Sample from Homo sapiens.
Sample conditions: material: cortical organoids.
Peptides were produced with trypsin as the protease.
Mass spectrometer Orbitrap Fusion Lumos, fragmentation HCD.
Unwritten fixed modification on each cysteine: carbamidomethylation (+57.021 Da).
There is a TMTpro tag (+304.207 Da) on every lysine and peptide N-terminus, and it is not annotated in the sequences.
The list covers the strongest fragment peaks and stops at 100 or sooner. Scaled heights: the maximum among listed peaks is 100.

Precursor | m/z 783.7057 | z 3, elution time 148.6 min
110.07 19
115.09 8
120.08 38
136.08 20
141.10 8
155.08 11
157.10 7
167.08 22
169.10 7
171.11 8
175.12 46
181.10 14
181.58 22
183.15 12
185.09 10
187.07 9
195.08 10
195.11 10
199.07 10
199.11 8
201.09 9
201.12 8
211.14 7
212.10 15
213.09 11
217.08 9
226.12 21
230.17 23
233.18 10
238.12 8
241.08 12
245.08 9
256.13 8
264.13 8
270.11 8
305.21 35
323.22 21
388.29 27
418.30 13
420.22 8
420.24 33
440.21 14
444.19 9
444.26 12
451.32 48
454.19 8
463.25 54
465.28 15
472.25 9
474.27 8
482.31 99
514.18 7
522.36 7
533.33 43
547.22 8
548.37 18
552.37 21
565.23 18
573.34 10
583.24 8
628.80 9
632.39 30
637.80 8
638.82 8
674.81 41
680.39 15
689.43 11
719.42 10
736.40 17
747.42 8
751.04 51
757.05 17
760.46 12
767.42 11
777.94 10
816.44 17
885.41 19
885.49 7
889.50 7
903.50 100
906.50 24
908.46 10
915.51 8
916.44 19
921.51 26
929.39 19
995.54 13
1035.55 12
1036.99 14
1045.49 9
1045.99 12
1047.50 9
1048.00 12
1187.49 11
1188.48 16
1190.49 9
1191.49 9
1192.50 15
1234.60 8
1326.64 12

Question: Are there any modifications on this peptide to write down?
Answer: Yes, list phosphorylation on S5.

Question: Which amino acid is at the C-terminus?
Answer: Arginine (R).

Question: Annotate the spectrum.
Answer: 175.12 [y1], 533.33 [b2], 305.21 [intact tag], 420.24 [b1], 632.39 [b3], 906.50 [y8], 136.08 [immonium Y], 816.44 [b5-H3PO4], 736.40 [y6], 1035.55 [y9], 573.34 [y5], 474.27 [y4], 747.42 [b4], 915.51 [b6-H3PO4]

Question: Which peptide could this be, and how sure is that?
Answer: DLVDS(ph)VDDAEGLYVAVER
Confidence in the match: 0.90

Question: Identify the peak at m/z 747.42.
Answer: m/z 747.42 is labelled b4, which refers to the first 4 residues (DLVD), charge 1+.

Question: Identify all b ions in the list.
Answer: b1, b2, b3 and b4.

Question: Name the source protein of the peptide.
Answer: Beclin 1-associated autophagy-related key regulator (ATG14, Q6ZNE5), residues 25 to 42.